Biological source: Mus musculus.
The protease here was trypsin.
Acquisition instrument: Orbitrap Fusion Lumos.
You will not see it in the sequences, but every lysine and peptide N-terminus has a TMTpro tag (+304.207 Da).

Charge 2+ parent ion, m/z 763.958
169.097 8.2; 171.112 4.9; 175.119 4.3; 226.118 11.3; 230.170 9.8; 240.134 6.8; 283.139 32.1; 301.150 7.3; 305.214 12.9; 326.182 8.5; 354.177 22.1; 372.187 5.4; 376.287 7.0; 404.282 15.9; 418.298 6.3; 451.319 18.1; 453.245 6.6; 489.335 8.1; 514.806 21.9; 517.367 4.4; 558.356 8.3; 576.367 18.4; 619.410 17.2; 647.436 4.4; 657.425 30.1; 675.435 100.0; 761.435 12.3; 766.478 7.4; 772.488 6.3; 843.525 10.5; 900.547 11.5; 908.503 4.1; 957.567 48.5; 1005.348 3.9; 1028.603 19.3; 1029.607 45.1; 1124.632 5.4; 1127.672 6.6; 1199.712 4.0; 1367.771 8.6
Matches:
1) VIEDFPAK: strong
Elemental formula: C59[13C]14H117N11[15N]4O19
Monoisotopic mass: 1525.9001 Da
Intensity explained: 17%
Cleavages seen: 5 of 7
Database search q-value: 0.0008
Taxon: Mus musculus
Measured neutral mass: 1525.901 Da
Residues whose order the peaks leave open: E3-D4, P6-A7
Peak identities: 451.32 (y1), 619.41 (y3), 766.48 (y4), 404.28 (b1), 517.37 (b2), 761.44 (b4), 908.50 (b5), 376.29 (a1), 305.21 (whole tag)